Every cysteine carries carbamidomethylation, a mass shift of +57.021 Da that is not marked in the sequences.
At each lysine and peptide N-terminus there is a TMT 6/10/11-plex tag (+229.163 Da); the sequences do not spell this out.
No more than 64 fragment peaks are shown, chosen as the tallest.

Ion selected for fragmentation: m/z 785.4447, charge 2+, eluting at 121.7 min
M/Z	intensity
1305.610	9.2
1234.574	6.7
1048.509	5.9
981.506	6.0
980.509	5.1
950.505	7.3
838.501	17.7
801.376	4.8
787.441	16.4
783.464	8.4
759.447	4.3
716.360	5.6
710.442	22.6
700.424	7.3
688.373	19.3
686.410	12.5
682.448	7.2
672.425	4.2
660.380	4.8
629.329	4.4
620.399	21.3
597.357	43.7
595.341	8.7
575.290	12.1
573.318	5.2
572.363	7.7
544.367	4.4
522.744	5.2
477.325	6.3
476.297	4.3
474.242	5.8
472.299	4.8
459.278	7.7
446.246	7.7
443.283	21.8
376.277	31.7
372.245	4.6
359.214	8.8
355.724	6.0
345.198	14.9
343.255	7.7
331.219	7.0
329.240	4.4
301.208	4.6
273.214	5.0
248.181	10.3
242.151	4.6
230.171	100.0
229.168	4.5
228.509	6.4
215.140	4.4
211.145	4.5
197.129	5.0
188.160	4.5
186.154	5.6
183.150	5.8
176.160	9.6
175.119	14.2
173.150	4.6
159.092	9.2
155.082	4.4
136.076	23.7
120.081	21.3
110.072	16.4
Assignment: DETLVYPFK 99%
PTMs: only the fixed ones; Share of listed intensity explained: 43%; Bond coverage: 7 of 8; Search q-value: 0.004; Protein match: Pentafunctional AROM polypeptide (ARO1, P08566); Protein positions: 401-409; Species: Saccharomyces cerevisiae; Peptide ends: one end was not made by the enzyme; Order not shown by the fragments: P7-F8
Marked peaks:
| m/z | ion |
|---|---|
| 230.171 | whole tag |
| 376.277 | y1 |
| 136.076 | Imm-Y |
| 120.081 | Imm-F |
| 620.399 | y3 |
| 688.373 | b4 |
| 787.441 | b5 |
| 345.198 | b1 |
| 575.290 | b3 |
| 783.464 | y4 |
| 446.246 | a2 |
| 950.505 | b6 |
| 474.242 | b2 |
| 660.380 | a4 |
| 759.447 | a5 |

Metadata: The sample was obtained from Saccharomyces cerevisiae. Conditions of this sample: strain: BY4743 (diploid); material: isolated nuclei. Digestion enzyme: trypsin. Instrument: Q Exactive.